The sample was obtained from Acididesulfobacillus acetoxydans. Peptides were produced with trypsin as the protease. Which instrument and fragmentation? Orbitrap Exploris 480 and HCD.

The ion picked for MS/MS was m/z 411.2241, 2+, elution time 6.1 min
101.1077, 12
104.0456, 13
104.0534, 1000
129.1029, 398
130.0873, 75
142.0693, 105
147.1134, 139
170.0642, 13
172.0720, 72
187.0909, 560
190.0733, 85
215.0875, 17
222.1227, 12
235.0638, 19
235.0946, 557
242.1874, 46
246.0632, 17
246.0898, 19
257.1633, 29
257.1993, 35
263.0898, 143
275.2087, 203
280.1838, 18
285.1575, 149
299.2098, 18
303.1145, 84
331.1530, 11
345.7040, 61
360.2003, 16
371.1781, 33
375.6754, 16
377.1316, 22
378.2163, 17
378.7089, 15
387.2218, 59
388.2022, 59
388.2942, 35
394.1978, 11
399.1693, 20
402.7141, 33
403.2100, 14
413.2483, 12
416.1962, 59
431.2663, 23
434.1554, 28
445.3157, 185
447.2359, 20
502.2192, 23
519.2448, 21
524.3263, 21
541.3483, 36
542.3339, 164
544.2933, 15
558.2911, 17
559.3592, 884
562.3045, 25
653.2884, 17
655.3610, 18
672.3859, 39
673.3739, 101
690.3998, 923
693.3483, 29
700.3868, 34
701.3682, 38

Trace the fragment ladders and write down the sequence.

Precursor m/z = 411.2241, charge = 2+, neutral mass = 820.434 Da.

y series from the C-terminal end, starting value H2O + H+ (19.018):
y1 147.1134: +128.0956 = K
y2 275.2087: +128.0953 = K
y3 388.2942: +113.0855 = L/I
y4 445.3157: +57.0215 = G
y5 559.3592: +114.0435 = N
y6 690.3998: +131.0406 = M
End of the y ladder to MH+: 131.04 = M

b-ion series, N-terminus onward, starting at 1.007 (a proton):
b2 263.0898: +262.0825 = possibly D + F, or M + M (order not shown)
b3 377.1316: +114.0418 = N
b4 434.1554: +57.0238 = G
Remainder from the last b ion to MH+ minus water: 369.27 = an unassigned stretch

Matched to MMNGLKK, 820.430 Da calc. Note that the steps do not separate L from I.

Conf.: 99%
Peak identities: K immonium at 101.1077 | M immonium at 104.0534 | y1-H2O at 129.1029 | y1-NH3 at 130.0873 | y1 at 147.1134 | internal-NG at 172.0720 | a2 at 235.0946 | internal-LK at 242.1874 | internal-MN at 246.0898 | y2-H2O at 257.1993 | b2 at 263.0898 | y2 at 275.2087 | y5++ at 280.1838 | internal-NGL at 285.1575 | internal-GLK at 299.2098 | internal-MNG at 303.1145 | y6++ at 345.7040 | b3 at 377.1316 | y3 at 388.2942 | parent-NH3++ at 402.7141 | internal-MNGL at 416.1962 | b4 at 434.1554 | y4 at 445.3157 | y5-NH3 at 542.3339 | y5 at 559.3592 | y6-NH3 at 673.3739 | y6 at 690.3998